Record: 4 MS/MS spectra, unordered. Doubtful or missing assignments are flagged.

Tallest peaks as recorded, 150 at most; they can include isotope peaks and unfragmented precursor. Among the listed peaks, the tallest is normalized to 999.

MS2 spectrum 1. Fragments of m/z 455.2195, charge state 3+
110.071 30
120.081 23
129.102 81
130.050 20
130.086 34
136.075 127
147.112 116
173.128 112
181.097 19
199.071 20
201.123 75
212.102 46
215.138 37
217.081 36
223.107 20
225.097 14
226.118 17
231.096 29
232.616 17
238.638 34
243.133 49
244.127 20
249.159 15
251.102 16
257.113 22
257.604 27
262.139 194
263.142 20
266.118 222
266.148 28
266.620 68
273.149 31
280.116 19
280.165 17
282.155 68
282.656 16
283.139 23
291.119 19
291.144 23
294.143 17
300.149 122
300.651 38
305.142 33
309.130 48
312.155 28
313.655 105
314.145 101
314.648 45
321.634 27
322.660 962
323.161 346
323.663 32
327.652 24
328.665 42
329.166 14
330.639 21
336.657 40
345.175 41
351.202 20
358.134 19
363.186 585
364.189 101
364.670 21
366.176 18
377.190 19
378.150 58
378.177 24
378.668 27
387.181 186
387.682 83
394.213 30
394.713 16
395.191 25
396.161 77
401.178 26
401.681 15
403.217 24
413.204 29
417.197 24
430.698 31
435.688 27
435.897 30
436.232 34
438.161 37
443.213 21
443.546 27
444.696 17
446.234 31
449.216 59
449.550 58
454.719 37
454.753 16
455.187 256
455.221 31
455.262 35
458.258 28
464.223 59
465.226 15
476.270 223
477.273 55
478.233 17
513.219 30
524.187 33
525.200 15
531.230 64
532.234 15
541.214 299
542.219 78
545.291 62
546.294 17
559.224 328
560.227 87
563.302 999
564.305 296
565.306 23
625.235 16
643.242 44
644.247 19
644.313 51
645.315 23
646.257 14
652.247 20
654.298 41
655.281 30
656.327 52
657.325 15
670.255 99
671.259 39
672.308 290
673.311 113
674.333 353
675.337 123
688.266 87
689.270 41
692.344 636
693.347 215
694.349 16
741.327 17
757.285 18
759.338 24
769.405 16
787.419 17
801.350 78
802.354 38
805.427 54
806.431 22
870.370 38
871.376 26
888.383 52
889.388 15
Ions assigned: y1 147.112; y2 262.139; y3 363.186; y4 476.270; y4^2 238.638; y5 563.302; y5^2 282.155; y6 692.344; y7 805.427; y7^2 403.217; b3 309.130; b4 396.161; b5 559.224; b5^2 280.116; b6 672.308; b6^2 336.657; b7 801.350; b7^2 401.178; b8 888.383; b8^2 444.696; y1-H2O 129.102; y1-NH3 130.086; y2-H2O 244.127; y3-H2O 345.175; y4-H2O 458.258; y5-H2O 545.291; y5-H2O^2 273.149; y6-H2O 674.333; y7-H2O 787.419; y7-H2O^2 394.213; b3-H2O 291.119; b4-H2O 378.150; b5-H2O 541.214; b6-H2O 654.298; b6-NH3 655.281; b6-H2O^2 327.652; b8-H2O 870.370; b8-H2O^2 435.688; a5 531.230; a6 644.313; precursor-H2O^3 449.216; precursor^3 455.221; internal-SL-CO 173.128; internal-ES-H2O 199.071; internal-SL 201.123; internal-LT 215.138; internal-ES 217.081; internal-SY-CO 223.107; internal-HS 225.097; internal-LE 243.133; internal-SY 251.102; internal-SLTD 417.197; immonium H 110.071; immonium Y 136.075; y2+i 263.142; y5^2+i 282.656; y3+i 364.189; y7-H2O^2+i 394.713; b7^2+i 401.681; precursor-H2O^3+i 449.550; y4+i 477.273; a5+i 532.234; b5-H2O+i 542.219; y5-H2O+i 546.294; b5+i 560.227; y5+i 564.305; y5+2i 565.306; a6+i 645.315; b6+i 673.311; y6-H2O+i 675.337; y6+i 693.347; y6+2i 694.349; b7+i 802.354; y7+i 806.431; b8-H2O+i 871.376; b8+i 889.388
Sequence: GNHSYLESLTDK
Match confidence: very high
Other possibilities: -

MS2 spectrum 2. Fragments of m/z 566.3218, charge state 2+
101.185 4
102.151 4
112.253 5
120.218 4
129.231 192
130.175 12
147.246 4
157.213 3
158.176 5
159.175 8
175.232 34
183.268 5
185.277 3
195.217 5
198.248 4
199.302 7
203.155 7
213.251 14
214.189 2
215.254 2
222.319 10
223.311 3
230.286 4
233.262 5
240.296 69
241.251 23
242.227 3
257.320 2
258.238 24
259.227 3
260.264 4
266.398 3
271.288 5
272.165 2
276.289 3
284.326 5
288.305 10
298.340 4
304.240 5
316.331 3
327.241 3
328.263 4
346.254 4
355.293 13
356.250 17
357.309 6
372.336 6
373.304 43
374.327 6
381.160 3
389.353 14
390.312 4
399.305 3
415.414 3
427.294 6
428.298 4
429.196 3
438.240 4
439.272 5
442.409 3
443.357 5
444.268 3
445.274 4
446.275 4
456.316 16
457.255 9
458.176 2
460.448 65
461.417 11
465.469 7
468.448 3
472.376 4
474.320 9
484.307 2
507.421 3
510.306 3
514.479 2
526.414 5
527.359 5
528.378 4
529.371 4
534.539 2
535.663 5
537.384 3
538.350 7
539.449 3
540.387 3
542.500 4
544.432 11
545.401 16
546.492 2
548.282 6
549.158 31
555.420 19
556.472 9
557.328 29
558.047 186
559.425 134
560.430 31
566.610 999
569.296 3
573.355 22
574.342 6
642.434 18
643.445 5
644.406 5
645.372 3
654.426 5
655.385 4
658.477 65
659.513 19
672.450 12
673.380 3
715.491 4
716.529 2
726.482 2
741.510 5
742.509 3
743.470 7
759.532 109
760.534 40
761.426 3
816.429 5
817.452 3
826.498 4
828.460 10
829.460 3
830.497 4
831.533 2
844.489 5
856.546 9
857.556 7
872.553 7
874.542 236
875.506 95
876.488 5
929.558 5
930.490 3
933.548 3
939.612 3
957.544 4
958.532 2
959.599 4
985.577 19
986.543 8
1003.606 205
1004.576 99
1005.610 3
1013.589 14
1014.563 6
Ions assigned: b9 957.544; precursor-H2O^2 557.328
Sequence: KEDTVVATLR
Match confidence: low
Other possibilities: -

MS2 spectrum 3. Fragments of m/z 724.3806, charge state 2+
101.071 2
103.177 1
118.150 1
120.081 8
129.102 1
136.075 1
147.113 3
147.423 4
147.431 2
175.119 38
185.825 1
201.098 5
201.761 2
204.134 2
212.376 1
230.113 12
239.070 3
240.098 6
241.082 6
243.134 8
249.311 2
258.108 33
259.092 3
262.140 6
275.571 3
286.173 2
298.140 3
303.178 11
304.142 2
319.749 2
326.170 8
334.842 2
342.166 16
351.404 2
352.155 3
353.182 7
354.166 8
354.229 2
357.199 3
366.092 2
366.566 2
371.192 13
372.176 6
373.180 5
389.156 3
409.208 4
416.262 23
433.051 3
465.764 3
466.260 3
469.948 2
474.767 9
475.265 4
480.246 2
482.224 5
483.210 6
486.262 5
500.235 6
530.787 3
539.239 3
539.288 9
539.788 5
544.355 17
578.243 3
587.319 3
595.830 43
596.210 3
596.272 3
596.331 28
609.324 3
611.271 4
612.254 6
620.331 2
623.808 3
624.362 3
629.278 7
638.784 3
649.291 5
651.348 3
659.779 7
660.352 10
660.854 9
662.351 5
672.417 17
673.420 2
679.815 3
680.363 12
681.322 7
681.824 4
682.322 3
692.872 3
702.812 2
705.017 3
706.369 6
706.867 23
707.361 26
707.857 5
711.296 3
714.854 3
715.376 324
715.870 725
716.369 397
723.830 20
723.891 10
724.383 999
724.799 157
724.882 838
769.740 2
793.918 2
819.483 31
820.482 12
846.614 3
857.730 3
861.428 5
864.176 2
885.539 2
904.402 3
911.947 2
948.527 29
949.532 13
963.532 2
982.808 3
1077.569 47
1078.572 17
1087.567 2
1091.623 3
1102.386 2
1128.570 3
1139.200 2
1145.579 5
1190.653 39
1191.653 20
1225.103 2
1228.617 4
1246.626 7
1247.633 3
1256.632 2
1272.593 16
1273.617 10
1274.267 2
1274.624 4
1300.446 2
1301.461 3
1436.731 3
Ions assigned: y1 175.119; y2 303.178; y3 416.262; y4 544.355; y5 672.417; y6 819.483; y7 948.527; y7^2 474.767; y8 1077.569; y8^2 539.288; y9 1190.653; y9^2 595.830; y10^2 660.352; b2 258.108; b3 371.192; b4 500.235; b5 629.278; b7 904.402; b9 1145.579; y7-H2O^2 465.764; y9-NH3^2 587.319; y10-H2O^2 651.348; b2-H2O 240.098; b2-NH3 241.082; b3-H2O 353.182; b3-NH3 354.166; b4-H2O 482.224; b4-NH3 483.210; b5-H2O 611.271; b5-NH3 612.254; a1 101.071; a2 230.113; precursor-H2O^2 715.376; precursor-NH3^2 715.870; precursor^2 724.383; internal-EI 243.134; internal-EE 259.092; internal-EIE 372.176; immonium F 120.081; y7^2+i 475.265; y8^2+i 539.788; y9^2+i 596.331; y10^2+i 660.854; y5+i 673.420; precursor-NH3^2+i 716.369; precursor^2+i 724.882; y6+i 820.482; y7+i 949.532; y8+i 1078.572; y9+i 1191.653
Sequence: QEIEEFQKLQR
Match confidence: very high
Other possibilities: -

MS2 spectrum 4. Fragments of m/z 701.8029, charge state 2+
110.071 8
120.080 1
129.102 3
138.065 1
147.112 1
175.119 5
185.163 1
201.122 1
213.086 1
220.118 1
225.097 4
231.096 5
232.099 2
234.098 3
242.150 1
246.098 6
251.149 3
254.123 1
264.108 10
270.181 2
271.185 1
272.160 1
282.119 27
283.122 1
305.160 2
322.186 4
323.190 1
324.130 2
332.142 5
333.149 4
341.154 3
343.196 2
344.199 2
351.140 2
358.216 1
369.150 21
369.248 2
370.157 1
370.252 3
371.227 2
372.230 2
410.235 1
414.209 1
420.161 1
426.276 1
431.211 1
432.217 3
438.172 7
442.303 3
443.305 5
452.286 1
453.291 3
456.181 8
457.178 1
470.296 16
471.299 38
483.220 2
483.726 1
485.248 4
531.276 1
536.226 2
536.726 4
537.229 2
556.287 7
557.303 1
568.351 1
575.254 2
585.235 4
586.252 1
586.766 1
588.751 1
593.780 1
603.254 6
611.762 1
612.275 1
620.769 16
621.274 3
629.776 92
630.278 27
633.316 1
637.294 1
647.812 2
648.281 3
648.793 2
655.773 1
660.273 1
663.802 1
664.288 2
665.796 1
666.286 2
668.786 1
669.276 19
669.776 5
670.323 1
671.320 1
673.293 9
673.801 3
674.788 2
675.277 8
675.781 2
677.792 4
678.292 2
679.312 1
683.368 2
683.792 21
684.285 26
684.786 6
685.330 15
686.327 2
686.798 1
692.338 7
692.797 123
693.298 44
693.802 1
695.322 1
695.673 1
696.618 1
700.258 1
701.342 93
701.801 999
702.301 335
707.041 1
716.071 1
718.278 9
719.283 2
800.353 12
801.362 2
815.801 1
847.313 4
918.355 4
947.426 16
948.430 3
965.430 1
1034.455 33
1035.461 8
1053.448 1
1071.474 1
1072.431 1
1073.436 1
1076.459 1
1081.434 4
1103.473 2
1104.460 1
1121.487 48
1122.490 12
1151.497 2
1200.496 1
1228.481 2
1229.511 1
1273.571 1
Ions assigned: y1 175.119; y2 322.186; y3 485.248; y4 556.287; y5 685.330; y6 800.353; y7 947.426; y8 1034.455; y9 1121.487; y10^2 629.776; y11^2 673.293; b3 282.119; b4 369.150; b5 456.181; b6 603.254; b7 718.278; b8 847.313; b9 918.355; b11 1228.481; y2-NH3 305.160; y9-H2O 1103.473; y9-NH3 1104.460; y10-H2O^2 620.769; y11-H2O^2 664.288; b3-H2O 264.108; b4-H2O 351.140; b5-H2O 438.172; b6-H2O 585.235; a3 254.123; a4 341.154; a6 575.254; a11 1200.496; precursor-H2O^2 692.797; precursor^2 701.801; internal-SH 225.097; immonium H 110.071; immonium F 120.080; b3+i 283.122; y2+i 323.190; b4+i 370.157; y10-H2O^2+i 621.274; y10^2+i 630.278; y5+i 686.327; precursor-H2O^2+i 693.298; precursor-H2O^2+2i 693.802; precursor^2+i 702.301; b7+i 719.283; y6+i 801.362; y7+i 948.430; y8+i 1035.461; y9+i 1122.490
Sequence: GSHSSFDEAYFR
Match confidence: very high
Other possibilities: -

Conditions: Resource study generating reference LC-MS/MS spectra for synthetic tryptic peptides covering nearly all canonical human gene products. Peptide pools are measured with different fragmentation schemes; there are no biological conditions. Frag. method: HCD. The sample consists of synthetic peptides.